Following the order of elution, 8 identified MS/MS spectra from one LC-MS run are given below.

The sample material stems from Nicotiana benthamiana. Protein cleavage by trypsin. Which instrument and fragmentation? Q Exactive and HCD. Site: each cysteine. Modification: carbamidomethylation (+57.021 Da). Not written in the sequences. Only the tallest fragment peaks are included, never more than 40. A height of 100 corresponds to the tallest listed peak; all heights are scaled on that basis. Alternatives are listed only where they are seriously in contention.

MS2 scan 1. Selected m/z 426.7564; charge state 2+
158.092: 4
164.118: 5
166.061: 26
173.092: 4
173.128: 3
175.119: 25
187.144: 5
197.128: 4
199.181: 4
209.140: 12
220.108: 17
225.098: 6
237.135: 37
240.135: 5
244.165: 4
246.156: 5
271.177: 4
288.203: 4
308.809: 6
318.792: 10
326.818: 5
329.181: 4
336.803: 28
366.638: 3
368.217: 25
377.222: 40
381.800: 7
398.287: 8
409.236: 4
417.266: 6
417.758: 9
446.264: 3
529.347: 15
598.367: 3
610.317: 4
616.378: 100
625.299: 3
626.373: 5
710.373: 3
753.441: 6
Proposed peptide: VHSLQLR [high]
Labelled peaks: y1 at 175.119 | y2 at 288.203 | y4 at 529.347 | y5 at 616.378 | y6 at 753.441 | y6 2+ at 377.222 | b2 at 237.135 | y1-NH3 at 158.092 | y2-NH3 at 271.177 | y5-H2O at 598.367 | y6-H2O 2+ at 368.217 | a2 at 209.140 | internal-HS at 225.098 | internal-SLQ at 329.181

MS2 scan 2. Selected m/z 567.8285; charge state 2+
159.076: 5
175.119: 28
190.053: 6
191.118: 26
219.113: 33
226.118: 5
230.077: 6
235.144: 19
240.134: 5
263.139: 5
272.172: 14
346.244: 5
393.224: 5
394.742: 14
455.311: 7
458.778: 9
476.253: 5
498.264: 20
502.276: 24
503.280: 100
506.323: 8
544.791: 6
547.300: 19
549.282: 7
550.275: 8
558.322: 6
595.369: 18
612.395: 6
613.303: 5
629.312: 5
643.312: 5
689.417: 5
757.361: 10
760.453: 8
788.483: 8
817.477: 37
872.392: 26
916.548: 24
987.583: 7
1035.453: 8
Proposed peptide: FAVGTEAIAKK [high]
Labelled peaks: y3 at 346.244 | y7 at 760.453 | y8 at 817.477 | y9 at 916.548 | y9 2+ at 458.778 | y10 at 987.583 | b2 at 219.113 | b5 at 476.253 | a2 at 191.118

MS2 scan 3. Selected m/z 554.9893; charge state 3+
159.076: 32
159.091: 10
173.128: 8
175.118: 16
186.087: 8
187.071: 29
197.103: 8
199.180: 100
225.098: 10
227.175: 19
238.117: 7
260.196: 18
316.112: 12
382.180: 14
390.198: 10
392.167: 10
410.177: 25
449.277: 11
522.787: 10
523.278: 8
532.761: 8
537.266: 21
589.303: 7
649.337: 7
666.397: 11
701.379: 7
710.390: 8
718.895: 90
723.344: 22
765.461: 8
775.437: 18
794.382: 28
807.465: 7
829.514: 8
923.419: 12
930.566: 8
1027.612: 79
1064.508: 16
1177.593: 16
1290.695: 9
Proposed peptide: LIGQSHPTGLTANLLK [fairly high]
Labelled peaks: y2 at 260.196 | y8 at 829.514 | y9 at 930.566 | y10 at 1027.612 | y14 2+ at 718.895 | y15 2+ at 775.437 | b2 at 227.175 | a2 at 199.180 | internal-TG at 159.076 | internal-GQ at 186.087 | internal-SH-CO at 197.103 | internal-SH at 225.098 | internal-GQSH at 410.177

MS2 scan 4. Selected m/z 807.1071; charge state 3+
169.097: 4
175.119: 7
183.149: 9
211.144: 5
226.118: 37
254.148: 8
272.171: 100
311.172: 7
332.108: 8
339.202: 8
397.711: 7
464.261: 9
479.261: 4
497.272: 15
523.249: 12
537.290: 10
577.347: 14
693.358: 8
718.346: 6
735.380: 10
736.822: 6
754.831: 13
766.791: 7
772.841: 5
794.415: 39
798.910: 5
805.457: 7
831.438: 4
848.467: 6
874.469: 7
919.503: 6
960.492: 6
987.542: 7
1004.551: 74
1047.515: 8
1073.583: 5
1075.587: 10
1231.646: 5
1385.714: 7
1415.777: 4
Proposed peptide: ASLPQPLQNGPQLAPLPAAAPDPR [fairly high]
Labelled peaks: y1 at 175.119 | y2 at 272.171 | y8 at 794.415 | y8 2+ at 397.711 | y10 at 1004.551 | y11 at 1075.587 | b5 at 497.272 | b12 at 1231.646 | b3-H2O at 254.148 | b5-H2O at 479.261 | internal-AP at 169.097 | internal-LP-CO at 183.149 | internal-LP at 211.144 | internal-PQ at 226.118 | internal-PAAA at 311.172 | internal-LPQ at 339.202 | internal-PAAAPD at 523.249

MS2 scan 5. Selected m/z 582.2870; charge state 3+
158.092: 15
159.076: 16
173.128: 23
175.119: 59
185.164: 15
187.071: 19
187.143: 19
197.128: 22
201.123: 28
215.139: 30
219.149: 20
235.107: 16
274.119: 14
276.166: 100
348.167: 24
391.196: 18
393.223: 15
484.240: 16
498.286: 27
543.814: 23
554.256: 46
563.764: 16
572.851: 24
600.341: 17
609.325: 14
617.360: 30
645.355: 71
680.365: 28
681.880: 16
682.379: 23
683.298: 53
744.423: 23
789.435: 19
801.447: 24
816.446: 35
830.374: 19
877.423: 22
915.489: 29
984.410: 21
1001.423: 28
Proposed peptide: MRPIFVGNFEYDTR [high]
Labelled peaks: y1 at 175.119 | y2 at 276.166 | y3 at 391.196 | y4 at 554.256 | y5 at 683.298 | y6 at 830.374 | y8 at 1001.423 | b4 at 498.286 | b5 at 645.355 | b6 at 744.423 | b7 at 801.447 | b8 at 915.489 | y1-NH3 at 158.092 | y8-NH3 at 984.410 | a5 at 617.360

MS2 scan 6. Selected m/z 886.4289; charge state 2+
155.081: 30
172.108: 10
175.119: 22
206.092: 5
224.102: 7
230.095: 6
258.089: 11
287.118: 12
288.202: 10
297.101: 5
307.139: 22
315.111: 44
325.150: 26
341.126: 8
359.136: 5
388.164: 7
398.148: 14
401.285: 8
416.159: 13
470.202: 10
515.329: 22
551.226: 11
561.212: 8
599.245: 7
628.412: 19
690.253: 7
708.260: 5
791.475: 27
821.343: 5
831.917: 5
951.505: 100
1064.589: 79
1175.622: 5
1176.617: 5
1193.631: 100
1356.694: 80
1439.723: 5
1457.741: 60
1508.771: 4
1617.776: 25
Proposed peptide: GPCTYEICYLNLLR [high]
Labelled peaks: y1 at 175.119 | y2 at 288.202 | y3 at 401.285 | y4 at 515.329 | y5 at 628.412 | y6 at 791.475 | y7 at 951.505 | y8 at 1064.589 | y9 at 1193.631 | y10 at 1356.694 | y11 at 1457.741 | y12 at 1617.776 | b2 at 155.081 | b3 at 315.111 | b4 at 416.159 | b6 at 708.260 | b7 at 821.343 | y9-H2O at 1175.622 | y11-H2O at 1439.723 | b3-H2O at 297.101 | b4-H2O at 398.148 | b5-H2O at 561.212 | b6-H2O at 690.253 | a3 at 287.118 | a4 at 388.164 | internal-PC-CO at 230.095 | internal-PC at 258.089 | internal-PCT-H2O at 341.126 | internal-PCT at 359.136 | internal-CYLN at 551.226 | y9-H2O isotope at 1176.617

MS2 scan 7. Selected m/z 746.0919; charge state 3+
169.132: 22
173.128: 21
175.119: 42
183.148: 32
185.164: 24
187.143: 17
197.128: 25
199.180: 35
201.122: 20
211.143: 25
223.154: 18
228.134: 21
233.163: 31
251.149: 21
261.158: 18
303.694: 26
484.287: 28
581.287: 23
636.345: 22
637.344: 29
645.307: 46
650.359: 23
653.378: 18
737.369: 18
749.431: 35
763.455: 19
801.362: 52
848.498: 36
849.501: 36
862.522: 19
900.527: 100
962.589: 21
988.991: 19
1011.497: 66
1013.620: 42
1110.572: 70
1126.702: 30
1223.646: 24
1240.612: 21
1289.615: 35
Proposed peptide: KTEDTPEPLVLLGFVLHVTK [fairly high]
Labelled peaks: y4 at 484.287 | y8 at 900.527 | y9 at 1013.620 | y10 at 1126.702 | b7 at 801.362 | b9 at 1011.497 | b10 at 1110.572 | b11 at 1223.646

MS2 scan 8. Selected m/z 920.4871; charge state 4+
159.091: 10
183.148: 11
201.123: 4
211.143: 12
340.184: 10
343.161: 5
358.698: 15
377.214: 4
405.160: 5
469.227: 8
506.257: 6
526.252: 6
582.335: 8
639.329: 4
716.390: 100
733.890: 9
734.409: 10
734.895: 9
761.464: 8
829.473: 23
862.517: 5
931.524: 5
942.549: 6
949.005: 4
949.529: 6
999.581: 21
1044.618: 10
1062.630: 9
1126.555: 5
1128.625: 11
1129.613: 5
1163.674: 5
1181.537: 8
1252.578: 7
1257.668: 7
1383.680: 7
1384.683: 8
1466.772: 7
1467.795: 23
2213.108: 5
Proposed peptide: IVGLHQITSITSTDITDTWEPLEEGLLPLETTR [high]
Labelled peaks: y3 at 377.214 | y4 at 506.257 | y6 at 716.390 | y6 2+ at 358.698 | y7 at 829.473 | y8 at 942.549 | y9 at 999.581 | y10 at 1128.625 | y11 at 1257.668 | y13 at 1467.795 | y13 2+ at 734.409 | y19 at 2213.108 | b7 at 761.464 | b8 at 862.517 | b9 at 949.529 | b10 at 1062.630 | b11 at 1163.674 | b11 2+ at 582.335 | b14 at 1466.772 | b14 2+ at 733.890 | b18 2+ at 949.005 | b9-H2O at 931.524 | b10-H2O at 1044.618 | internal-PL-CO at 183.148 | internal-SI at 201.123 | internal-PL at 211.143 | internal-EPL at 340.184 | internal-TSTD at 405.160 | internal-EPLE at 469.227 | internal-PLEEG at 526.252 | internal-PLEEGL at 639.329 | Imm-W at 159.091